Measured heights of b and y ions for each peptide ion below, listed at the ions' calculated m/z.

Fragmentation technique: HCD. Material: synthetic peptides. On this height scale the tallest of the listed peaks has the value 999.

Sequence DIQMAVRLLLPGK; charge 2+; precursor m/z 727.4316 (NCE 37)
147.1128: 200 y1
204.1343: 360 y2
229.1183: 130 b2
301.1870: 999 y3
357.1768: 140 b3
407.7156: 70 b7^2
414.2711: 90 y4
488.2173: 40 b4
559.2545: 40 b5
613.3761: 20 y11^2
658.3229: 20 b6
796.5403: 50 y7
814.4240: 110 b7
895.6088: 70 y8
927.5081: 120 b8
966.6459: 160 y9
1040.5922: 310 b9
1097.6864: 220 y10
1153.6761: 420 b10
1225.7449: 110 y11
1307.7504: 20 b12

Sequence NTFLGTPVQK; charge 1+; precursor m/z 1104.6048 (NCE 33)
216.0979: 120 b2
275.1714: 160 y2
363.1663: 160 b3
374.2398: 40 y3
471.2926: 999 y4
476.2504: 60 b4
533.2719: 20 b5
572.3402: 80 y5
629.3617: 170 y6
634.3195: 60 b6
742.4457: 80 y7
889.5142: 70 y8
990.5618: 20 y9

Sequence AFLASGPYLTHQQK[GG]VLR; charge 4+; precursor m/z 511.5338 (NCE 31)
175.1190: 170 y1
219.1128: 749 b2
288.2030: 120 y2
332.1969: 210 b3
387.2714: 130 y3
403.2340: 70 b4
412.9106: 10 y9^3
443.2669: 20 y6^2
467.2650: 30 y10^3
490.2660: 60 b5
499.6159: 929 y11^3
511.7963: 629 y7^2
518.6231: 240 y12^3
547.2875: 90 b6
547.6337: 90 y13^3
562.3202: 679 y8^2
618.8622: 639 y9^2
629.4093: 80 y4
644.3402: 40 b7
700.3939: 669 y10^2
748.9202: 509 y11^2
757.4679: 140 y5
777.4310: 549 y12^2
807.4036: 10 b8
820.9470: 999 y13^2
856.4656: 420 y14^2
885.5265: 190 y6
1022.5854: 120 y7
1123.6331: 110 y8
1236.7172: 30 y9

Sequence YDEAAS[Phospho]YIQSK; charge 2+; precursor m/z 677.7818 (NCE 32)
147.1128: 110 y1
234.1448: 340 y2
279.0975: 999 b2
362.2034: 390 y3
408.1401: 380 b3
475.2875: 260 y4
479.1772: 140 b4
638.3508: 190 y5
805.3492: 190 y6
876.3863: 60 y7
947.4234: 200 y8
1191.4929: 90 y10

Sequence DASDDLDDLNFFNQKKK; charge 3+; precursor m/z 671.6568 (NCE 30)
147.1128: 100 y1
187.0713: 689 b2
274.1034: 120 b3
275.2078: 50 y2
389.1303: 40 b4
504.1573: 20 b5
527.2957: 120 y8^2
583.8376: 150 y9^2
641.3511: 270 y10^2
645.4042: 50 y5
698.8646: 539 y11^2
755.4066: 340 y12^2
812.9201: 509 y13^2
870.4336: 480 y14^2
913.9496: 999 y15^2
1053.5840: 260 y8
1166.6681: 70 y9
1281.6949: 50 y10
1396.7219: 50 y11

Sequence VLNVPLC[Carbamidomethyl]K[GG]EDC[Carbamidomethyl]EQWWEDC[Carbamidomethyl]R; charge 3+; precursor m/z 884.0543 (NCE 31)
175.1190: 60 y1
213.1598: 390 b2
327.2027: 999 b3
335.1496: 480 y2
426.2711: 160 b4
450.1765: 190 y3
476.1925: 20 y6^2
579.2191: 320 y4
765.2985: 549 y5
927.8621: 30 y12^2
951.3777: 400 y6
1007.8774: 140 y13^2
1064.4196: 80 y14^2
1079.4364: 130 y7
1112.9459: 929 y15^2
1162.4801: 60 y16^2
1208.4789: 60 y8
1219.5016: 50 y17^2
1368.5095: 90 y9
1483.5365: 80 y10
1612.5791: 90 y11
1854.7170: 20 y12

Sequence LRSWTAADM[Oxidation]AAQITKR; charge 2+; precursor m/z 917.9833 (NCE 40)
175.1190: 999 y1
270.1924: 260 b2
303.2139: 150 y2
357.2245: 90 b3
404.2616: 110 y3
451.2299: 60 b8^2
517.3456: 90 y4
543.3038: 30 b4
644.3515: 50 b5
645.4042: 80 y5
715.3886: 90 b6
716.4413: 140 y6
786.4257: 100 b7
787.4785: 260 y7
901.4526: 749 b8
934.5139: 30 y8

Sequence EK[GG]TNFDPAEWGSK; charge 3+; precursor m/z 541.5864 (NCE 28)
147.1128: 20 y1
234.1448: 20 y2
291.1663: 40 y3
367.6770: 20 b5^2
372.1878: 60 b2
387.6927: 909 y7^2
425.1905: 50 b6^2
445.2061: 50 y8^2
473.2354: 30 b3
473.7169: 20 b7^2
477.2456: 110 y4
587.2784: 60 b4
606.2882: 150 y5
677.3253: 200 y6
734.3468: 80 b5
774.3781: 999 y7
849.3737: 130 b6
889.4050: 70 y8

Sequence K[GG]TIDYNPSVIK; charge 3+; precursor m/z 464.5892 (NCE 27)
147.1128: 80 y1
260.1969: 80 y2
272.1787: 330 y5^2
286.6556: 30 b4^2
329.2001: 20 y6^2
344.1928: 110 b2
359.2653: 50 y3
425.2087: 10 b6^2
446.2973: 130 y4
457.2769: 100 b3
543.3501: 999 y5
572.3038: 559 b4
575.3112: 20 y10^2
657.3930: 110 y6
735.3672: 320 b5
820.4564: 40 y7
849.4101: 70 b6
935.4833: 50 y8
946.4629: 10 b7

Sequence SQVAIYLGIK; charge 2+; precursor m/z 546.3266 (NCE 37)
147.1128: 120 y1
216.0979: 999 b2
260.1969: 60 y2
315.1663: 130 b3
317.2183: 280 y3
386.2034: 30 b4
430.3024: 210 y4
593.3657: 240 y5
706.4498: 130 y6
777.4869: 300 y7
876.5553: 200 y8

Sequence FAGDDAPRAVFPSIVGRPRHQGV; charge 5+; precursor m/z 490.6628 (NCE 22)
118.0863: 120 y1
219.1128: 370 b2
276.1343: 20 b3
335.8615: 50 y9^3
373.5562: 60 y10^3
391.1612: 20 b4
434.9178: 729 y12^3
451.2118: 70 b9^2
453.7545: 150 y8^2
483.9406: 150 y13^3
500.7460: 330 b10^2
503.2887: 729 y9^2
506.1881: 50 b5
559.8307: 470 y10^2
574.2802: 320 b11^2
603.3467: 539 y11^2
625.0271: 260 y17^3
648.7061: 150 y18^3
651.8731: 999 y12^2
666.3226: 90 b13^2
687.0485: 340 y19^3
725.4073: 290 y13^2
744.3979: 120 y21^3
1000.4847: 80 b10

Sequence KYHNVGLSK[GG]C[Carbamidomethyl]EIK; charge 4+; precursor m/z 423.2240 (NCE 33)
147.1128: 975 y1
215.1159: 96 b3^2
260.1969: 746 y2
272.1373: 217 b4^2
275.1387: 132 y4^2
292.1656: 48 b2
321.6715: 181 b5^2
350.1823: 313 b6^2
383.2095: 60 y9^3
389.2395: 181 y3
406.7243: 313 b7^2
429.2245: 409 b3
439.7237: 36 y6^2
450.2403: 205 b8^2
496.2657: 108 y7^2
515.2610: 72 b12^3
543.2674: 253 b4
549.2701: 999 y4
574.3106: 60 y9^2
642.3358: 120 b5
699.3573: 205 b6
791.4080: 72 y5
812.4413: 120 b7
878.4400: 156 y6
899.4734: 108 b8
991.5241: 120 y7